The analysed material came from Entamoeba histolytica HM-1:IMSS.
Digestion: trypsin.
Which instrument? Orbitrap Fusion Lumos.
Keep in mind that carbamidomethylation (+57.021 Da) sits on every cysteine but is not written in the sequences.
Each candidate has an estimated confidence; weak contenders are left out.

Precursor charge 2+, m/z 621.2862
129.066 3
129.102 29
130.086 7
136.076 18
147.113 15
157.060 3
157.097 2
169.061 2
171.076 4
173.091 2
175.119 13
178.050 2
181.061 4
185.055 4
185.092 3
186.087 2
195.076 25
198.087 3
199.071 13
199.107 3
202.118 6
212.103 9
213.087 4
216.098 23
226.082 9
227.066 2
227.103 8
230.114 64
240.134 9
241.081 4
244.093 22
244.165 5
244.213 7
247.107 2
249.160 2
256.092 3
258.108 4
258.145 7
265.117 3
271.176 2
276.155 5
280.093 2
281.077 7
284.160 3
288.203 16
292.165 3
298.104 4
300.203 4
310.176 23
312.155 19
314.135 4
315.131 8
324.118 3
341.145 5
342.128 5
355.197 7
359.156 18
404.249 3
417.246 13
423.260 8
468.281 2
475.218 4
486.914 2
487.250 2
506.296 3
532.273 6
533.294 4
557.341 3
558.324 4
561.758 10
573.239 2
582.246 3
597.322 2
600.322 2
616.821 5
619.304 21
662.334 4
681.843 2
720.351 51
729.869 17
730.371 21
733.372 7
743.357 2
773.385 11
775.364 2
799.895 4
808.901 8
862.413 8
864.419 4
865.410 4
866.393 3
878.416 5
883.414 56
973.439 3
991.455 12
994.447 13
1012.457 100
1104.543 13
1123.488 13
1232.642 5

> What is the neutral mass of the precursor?
1240.558 Da = 2 × (m/z − 1.00728).

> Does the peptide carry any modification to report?
Nope.

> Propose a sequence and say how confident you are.
TQEYTSDEIR (0.99)

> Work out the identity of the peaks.
imm. Y 136.076, y1 175.119, a2 202.118, b2-H2O 212.103, b2-NH3 213.087, b2 230.114, internal YT-H2O 247.107, internal QE 258.108, internal YT 265.117, y2-NH3 271.176, y2 288.203, b3-H2O 341.145, b3-NH3 342.128, b3 359.156, y3 417.246, y4 532.273, y9-H2O²⁺ 561.758, y5 619.304, y6 720.351, y7-H2O 865.410, y7-NH3 866.393, y7 883.414, y8-H2O 994.447, y8 1012.457, y9-NH3 1123.488

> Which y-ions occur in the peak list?
y1, y2, y3, y4, y5, y6, y7 and y8.

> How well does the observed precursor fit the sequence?
Calc. m/z 621.2859, error +0.6 ppm.

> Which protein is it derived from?
RuvB-like helicase (EHI_091070, C4M7P4), residues 356 to 365.

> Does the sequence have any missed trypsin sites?
None present.